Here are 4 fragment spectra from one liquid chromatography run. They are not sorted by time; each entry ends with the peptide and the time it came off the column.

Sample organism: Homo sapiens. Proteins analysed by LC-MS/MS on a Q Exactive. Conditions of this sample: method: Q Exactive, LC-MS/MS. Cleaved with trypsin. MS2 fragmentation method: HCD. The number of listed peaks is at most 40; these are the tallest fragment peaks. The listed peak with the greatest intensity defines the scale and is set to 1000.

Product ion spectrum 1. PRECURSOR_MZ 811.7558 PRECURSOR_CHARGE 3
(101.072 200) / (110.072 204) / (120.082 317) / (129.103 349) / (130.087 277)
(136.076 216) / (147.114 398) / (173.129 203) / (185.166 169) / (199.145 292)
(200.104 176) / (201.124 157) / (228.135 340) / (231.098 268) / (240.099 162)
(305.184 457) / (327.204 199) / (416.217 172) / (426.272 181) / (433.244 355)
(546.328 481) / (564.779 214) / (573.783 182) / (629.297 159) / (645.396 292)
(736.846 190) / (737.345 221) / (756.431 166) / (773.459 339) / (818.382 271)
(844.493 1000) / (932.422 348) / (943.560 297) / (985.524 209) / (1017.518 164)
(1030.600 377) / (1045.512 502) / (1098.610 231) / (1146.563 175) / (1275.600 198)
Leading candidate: VNFRADDGGLTEQSVAQVLQSAK
Confidence: confident
Fragment annotation: 147.114 -> y1; 305.184 -> y3; 433.244 -> y4; 546.328 -> y5; 645.396 -> y6; 773.459 -> y7; 844.493 -> y8; 943.560 -> y9; 1030.600 -> y10; 818.382 -> b7; 932.422 -> b9; 1045.512 -> b10; 1146.563 -> b11; 573.783 -> b11(2+); 1275.600 -> b12; 129.103 -> y1-H2O; 130.087 -> y1-NH3; 201.124 -> y2-NH3; 416.217 -> y4-NH3; 756.431 -> y7-NH3; 564.779 -> b11-H2O(2+); 629.297 -> b12-H2O(2+); 736.846 -> b14-H2O(2+); 737.345 -> b14-NH3(2+); 1017.518 -> a10; 200.104 -> internal AQ; 228.135 -> internal QV; 231.098 -> internal TE; 101.072 -> Imm-Q; 120.082 -> Imm-F
Retention time: 151.2 min

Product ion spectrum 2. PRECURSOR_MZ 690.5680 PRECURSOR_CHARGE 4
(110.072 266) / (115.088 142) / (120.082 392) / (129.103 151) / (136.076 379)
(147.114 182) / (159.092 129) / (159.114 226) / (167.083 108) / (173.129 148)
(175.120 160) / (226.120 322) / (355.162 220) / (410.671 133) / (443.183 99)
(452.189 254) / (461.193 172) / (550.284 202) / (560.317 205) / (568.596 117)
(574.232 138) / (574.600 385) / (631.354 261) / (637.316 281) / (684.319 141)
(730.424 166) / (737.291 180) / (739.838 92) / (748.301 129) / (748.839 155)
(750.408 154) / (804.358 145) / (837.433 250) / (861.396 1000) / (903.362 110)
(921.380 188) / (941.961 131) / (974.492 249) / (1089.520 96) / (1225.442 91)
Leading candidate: NPM[Oxidation]TNYTTVPQEFMDHSISPFMR
Confidence: confident
Fragment annotation: 175.120 -> y1; 550.284 -> y4; 637.316 -> y5; 750.408 -> y6; 837.433 -> y7; 974.492 -> y8; 1089.520 -> y9; 684.319 -> y11(2+); 748.839 -> y12(2+); 861.396 -> y14(2+); 574.600 -> y14(3+); 574.232 -> b5; 737.291 -> b6; 739.838 -> y12-H2O(2+); 804.358 -> y13-NH3(2+); 921.380 -> b8-H2O; 226.120 -> internal PQ; 355.162 -> internal PQE; 748.301 -> internal PQEFMD; 110.072 -> Imm-H; 120.082 -> Imm-F; 136.076 -> Imm-Y
Retention time: 178.1 min

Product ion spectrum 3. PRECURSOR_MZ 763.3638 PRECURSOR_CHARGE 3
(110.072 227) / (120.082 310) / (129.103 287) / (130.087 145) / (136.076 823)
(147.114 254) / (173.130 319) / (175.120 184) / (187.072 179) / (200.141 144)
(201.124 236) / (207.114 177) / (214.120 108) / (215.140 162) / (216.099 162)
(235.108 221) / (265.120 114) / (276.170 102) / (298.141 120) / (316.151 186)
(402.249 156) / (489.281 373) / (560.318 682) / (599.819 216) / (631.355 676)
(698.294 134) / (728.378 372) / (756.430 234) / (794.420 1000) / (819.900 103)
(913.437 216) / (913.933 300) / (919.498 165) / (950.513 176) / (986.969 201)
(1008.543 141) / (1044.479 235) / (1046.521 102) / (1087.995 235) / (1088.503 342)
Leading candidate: ISDFGMSREEADGVYAASGGLR
Confidence: confident
Fragment annotation: 175.120 -> y1; 402.249 -> y4; 489.281 -> y5; 560.318 -> y6; 631.355 -> y7; 794.420 -> y8; 950.513 -> y10; 913.437 -> y18(2+); 986.969 -> y19(2+); 1044.479 -> y20(2+); 1087.995 -> y21(2+); 201.124 -> b2; 316.151 -> b3; 698.294 -> b13(2+); 298.141 -> b3-H2O; 173.130 -> a2; 187.072 -> internal AD; 207.114 -> internal YA-CO; 216.099 -> internal ASG; 235.108 -> internal YA; 120.082 -> Imm-F; 136.076 -> Imm-Y; 913.933 -> y18(2+) M+1; 1088.503 -> y21(2+) M+1
Retention time: 118.9 min

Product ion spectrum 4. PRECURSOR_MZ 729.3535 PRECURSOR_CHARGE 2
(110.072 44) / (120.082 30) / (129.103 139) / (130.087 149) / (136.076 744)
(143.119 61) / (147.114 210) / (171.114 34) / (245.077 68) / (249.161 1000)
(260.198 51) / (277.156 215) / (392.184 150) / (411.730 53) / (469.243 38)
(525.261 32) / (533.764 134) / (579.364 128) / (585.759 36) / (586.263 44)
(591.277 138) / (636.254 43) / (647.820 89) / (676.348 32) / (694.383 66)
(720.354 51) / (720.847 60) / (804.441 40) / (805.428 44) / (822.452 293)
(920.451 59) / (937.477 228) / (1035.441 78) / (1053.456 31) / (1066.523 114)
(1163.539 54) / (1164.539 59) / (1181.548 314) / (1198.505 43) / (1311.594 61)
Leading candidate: YIDEN[Deamidated]QDRYIK
Confidence: confident
Fragment annotation: 147.114 -> y1; 260.198 -> y2; 579.364 -> y4; 822.452 -> y6; 411.730 -> y6(2+); 937.477 -> y7; 469.243 -> y7(2+); 1066.523 -> y8; 533.764 -> y8(2+); 1181.548 -> y9; 591.277 -> y9(2+); 647.820 -> y10(2+); 277.156 -> b2; 392.184 -> b3; 636.254 -> b5; 1035.441 -> b8; 1198.505 -> b9; 1311.594 -> b10; 129.103 -> y1-H2O; 130.087 -> y1-NH3; 804.441 -> y6-H2O; 805.428 -> y6-NH3; 920.451 -> y7-NH3; 1163.539 -> y9-H2O; 249.161 -> a2; 245.077 -> internal DE; 136.076 -> Imm-Y; 1164.539 -> y9-H2O M+1
Retention time: 57.7 min